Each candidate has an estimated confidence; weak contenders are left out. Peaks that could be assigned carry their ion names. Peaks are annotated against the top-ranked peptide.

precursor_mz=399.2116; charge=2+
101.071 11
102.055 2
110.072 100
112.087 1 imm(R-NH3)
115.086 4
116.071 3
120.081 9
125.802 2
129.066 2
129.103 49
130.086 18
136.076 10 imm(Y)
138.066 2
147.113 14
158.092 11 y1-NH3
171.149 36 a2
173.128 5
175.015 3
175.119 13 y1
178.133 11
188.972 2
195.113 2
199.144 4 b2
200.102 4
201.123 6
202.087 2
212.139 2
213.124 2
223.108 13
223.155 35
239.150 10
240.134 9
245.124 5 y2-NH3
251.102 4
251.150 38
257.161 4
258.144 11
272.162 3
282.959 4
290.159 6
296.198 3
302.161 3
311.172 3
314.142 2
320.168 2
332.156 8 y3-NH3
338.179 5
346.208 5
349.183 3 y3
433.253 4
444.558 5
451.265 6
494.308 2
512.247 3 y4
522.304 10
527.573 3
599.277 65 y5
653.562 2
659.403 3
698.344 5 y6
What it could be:
  VVSYSSR (99%)
Molecular formula: C34H56N10O12
Backbone bonds with an ion: 5 of 6
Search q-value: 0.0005
Order taken from the database: none

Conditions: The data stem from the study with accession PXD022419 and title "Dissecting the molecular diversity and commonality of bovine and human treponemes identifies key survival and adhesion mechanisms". Sample details: material: cell pellet. The proteins had been digested by trypsin. Acquisition was done on Q Exactive.